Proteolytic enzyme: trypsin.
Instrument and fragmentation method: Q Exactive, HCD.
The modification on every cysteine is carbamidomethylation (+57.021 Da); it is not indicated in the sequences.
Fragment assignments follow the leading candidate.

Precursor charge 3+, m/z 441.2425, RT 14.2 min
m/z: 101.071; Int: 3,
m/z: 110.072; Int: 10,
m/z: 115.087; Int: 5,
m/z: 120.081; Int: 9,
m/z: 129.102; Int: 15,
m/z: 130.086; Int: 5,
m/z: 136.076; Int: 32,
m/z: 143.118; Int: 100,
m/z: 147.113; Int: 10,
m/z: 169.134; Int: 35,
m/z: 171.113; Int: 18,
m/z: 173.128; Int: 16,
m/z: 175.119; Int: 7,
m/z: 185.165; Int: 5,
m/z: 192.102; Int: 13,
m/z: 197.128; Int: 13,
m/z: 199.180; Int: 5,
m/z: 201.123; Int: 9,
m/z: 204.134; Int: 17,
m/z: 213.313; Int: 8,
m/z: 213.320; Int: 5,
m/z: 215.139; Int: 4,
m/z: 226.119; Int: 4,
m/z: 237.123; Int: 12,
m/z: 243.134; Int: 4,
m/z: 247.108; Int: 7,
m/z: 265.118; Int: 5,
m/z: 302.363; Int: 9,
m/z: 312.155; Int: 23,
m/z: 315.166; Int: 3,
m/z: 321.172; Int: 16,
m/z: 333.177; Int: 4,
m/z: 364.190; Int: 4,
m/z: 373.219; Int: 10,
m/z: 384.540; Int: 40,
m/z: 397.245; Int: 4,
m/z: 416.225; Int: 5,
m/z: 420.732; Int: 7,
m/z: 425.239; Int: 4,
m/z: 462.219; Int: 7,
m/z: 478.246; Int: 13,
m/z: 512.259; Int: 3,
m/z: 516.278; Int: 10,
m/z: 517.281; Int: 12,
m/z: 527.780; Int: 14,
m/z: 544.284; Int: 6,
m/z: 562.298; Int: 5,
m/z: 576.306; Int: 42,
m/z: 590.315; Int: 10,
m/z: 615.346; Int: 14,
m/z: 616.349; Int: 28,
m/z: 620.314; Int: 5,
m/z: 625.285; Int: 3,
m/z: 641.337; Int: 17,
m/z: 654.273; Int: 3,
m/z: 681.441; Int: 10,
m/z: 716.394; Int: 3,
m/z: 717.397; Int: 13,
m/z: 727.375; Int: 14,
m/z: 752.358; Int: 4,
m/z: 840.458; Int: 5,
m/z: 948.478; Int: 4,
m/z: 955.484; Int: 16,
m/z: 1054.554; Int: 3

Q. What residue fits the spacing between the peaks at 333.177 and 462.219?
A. The step is 129.042; glutamate (E) has residue mass 129.043 and matches it.

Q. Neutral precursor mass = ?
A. 1320.706 Da, obtained as 3 × (m/z − 1.00728).

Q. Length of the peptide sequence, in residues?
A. 12 amino acid residues.

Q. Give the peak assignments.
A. y1 +K = 147.113; y2 +G = 204.134; y3 +E = 333.177; y4 +E = 462.219; y5 +K = 590.315; y6 +H = 727.375; y6++ = 364.190; y7 +I = 840.458; y7++ = 420.732; y8 +D = 955.484; y8++ = 478.246; y9 +V = 1054.554; y9++ = 527.780; y10++ +P = 576.306; y10+++ = 384.540; b2 +GI = 171.113; y1-H2O = 129.102; y1-NH3 = 130.086; y3-H2O = 315.166; a2 = 143.118; int(PVD) = 312.155; int(IPVD) = 425.239; int(PVDIH) = 562.298; imm H = 110.072

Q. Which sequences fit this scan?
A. GIPVDIHKEEGK
Est. probability: 99%